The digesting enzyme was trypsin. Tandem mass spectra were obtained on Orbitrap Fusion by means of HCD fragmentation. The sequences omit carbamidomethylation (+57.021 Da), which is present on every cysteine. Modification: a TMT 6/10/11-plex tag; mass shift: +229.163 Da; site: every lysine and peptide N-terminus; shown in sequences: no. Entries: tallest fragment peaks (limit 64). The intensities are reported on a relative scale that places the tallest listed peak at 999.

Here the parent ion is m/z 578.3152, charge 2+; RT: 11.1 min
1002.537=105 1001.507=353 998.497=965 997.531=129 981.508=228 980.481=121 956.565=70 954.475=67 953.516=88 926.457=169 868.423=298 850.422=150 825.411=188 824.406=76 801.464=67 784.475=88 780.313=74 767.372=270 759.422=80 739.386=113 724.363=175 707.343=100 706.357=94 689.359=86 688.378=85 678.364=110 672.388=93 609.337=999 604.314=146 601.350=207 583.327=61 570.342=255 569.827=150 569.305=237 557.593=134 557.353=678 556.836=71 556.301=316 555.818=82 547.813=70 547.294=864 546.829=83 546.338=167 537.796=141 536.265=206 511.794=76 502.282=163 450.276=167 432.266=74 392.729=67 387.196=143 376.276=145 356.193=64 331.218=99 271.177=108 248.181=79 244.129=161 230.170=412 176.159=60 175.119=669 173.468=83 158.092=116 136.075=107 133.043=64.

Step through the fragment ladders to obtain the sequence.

Converting the precursor at m/z 578.3152 (2+) to neutral mass gives 1154.616 Da.

y series (read from the C-terminus; start 19.018, water plus a proton):
y1 175.119: +156.101 = R
y(n) 609.337: +434.218 = residues not identified by this step
y(n) 724.363: +115.026 = D
y(n) 825.411: +101.048 = T
The whole peptide (MH+) lies 330.21 above the last y ion, matching T with the terminal +229.16

The b ions, taken from the N-terminus, build up from a proton (1.007):
b1 331.218: +330.211 = T with the terminal +229.16
b2 432.266: +101.048 = T
b3 547.294: +115.028 = D
b4 604.314: +57.020 = G
b5 767.372: +163.058 = Y
b6 868.423: +101.051 = T
b7 981.508: +113.085 = L/I
From the final b ion to the full peptide (MH+, water subtracted): 156.10 = R

TTDGYTLR is the matched peptide, and its calculated mass is 1154.613 Da. The ladders do not distinguish L from I.

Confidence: 99%
Assignments:
136.08	Imm-Y
158.09	y1-NH3
175.12	y1
230.17	intact tag
271.18	y2-NH3
331.22	b1
432.27	b2
547.29	b3
569.31	precursor-H2O^2+
604.31	b4
609.34	y5
706.36	y6-H2O
707.34	y6-NH3
724.36	y6
739.39	a5
767.37	b5
825.41	y7
850.42	b6-H2O
868.42	b6
953.52	a7
981.51	b7